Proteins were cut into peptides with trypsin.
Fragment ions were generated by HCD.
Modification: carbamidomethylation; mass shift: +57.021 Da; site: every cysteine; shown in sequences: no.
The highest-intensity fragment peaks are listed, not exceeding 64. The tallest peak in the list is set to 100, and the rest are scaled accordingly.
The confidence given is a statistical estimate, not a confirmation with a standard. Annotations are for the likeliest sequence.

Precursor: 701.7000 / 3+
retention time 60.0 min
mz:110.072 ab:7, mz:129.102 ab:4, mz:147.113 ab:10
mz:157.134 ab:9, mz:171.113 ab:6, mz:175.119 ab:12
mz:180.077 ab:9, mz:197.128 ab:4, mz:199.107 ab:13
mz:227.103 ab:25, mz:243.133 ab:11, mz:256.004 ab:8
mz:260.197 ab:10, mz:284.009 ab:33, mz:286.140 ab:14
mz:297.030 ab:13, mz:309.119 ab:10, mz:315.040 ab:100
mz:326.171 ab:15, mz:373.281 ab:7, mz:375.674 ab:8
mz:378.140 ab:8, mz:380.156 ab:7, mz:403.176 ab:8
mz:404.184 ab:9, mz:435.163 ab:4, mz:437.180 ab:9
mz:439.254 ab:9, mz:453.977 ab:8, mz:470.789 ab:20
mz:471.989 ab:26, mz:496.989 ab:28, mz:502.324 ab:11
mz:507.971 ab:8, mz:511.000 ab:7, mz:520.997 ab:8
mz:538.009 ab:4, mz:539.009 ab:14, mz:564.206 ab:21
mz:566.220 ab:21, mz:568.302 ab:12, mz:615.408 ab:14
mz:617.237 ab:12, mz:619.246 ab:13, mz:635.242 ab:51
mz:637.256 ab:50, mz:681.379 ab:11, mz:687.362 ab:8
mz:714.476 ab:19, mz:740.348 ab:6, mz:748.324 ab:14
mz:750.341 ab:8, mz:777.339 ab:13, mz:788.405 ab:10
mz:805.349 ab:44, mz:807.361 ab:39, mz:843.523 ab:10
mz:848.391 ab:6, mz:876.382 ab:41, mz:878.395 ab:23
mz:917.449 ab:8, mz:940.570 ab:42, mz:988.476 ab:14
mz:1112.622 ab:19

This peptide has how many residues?
Length: 20 residues.

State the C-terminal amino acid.
Lysine, written K.

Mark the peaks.
637.256  b6
940.570  y8
807.361  b8
878.395  b9
566.220  b5
470.789  y8++
714.476  y6
1112.622  y10
326.171  internal-PEV
286.140  internal-IGD
615.408  y5
619.246  b6-H2O
502.324  y4
681.379  internal-PEVLEI
260.197  y2
309.119  b2
147.113  y1
843.523  y7
180.077  b1
404.184  b8++
437.180  b4
439.254  internal-PEVL
375.674  b7++
750.341  b7
110.072  imm H
373.281  y3
380.156  b3
129.102  y1-H2O

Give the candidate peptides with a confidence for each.
1. [Acetyl]-HEAGEALGAIGDPEVLEILK, very likely

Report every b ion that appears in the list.
b1, b2, b3, b4, b5, b6, b7, b8 and b9.

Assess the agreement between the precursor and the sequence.
Calculation gives m/z 701.7038, hence an error of -5.4 ppm.